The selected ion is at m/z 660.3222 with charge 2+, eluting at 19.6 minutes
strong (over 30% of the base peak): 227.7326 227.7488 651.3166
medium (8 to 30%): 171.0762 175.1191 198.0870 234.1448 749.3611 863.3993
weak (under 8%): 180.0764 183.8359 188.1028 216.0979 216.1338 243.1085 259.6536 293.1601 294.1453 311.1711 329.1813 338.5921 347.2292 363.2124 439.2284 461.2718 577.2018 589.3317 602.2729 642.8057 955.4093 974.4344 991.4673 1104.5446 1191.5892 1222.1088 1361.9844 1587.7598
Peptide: QSLQNC(cam)QNLSK
Confidence: 0.99
Runners-up: nothing close
Modifications: carbamidomethylation on C6
Theoretical neutral mass: 1318.6299 Da
Mass error: -0.1 ppm
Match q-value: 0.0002
Precursor neutral mass: 1318.630 Da
Residues whose order the peaks leave open: S10-K11
Matched peaks:
ion	m/z
p-18^2	651.3166
y2	234.1448
y7	863.3993
b2-18	198.0870
y6	749.3611
b3	329.1813
y8-17	974.4344
y8	991.4673
y4	461.2718
a2	188.1028
b2	216.0979
y2-18	216.1338
internal QN	243.1085
y5	589.3317
y9	1104.5446
y3	347.2292
y10	1191.5892
b3-18	311.1711
b4-18	439.2284
b8-18	955.4093

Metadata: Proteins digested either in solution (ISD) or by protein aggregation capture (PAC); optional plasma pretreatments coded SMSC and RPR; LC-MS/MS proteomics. Protease for the digest: trypsin. The fragments were produced by HCD.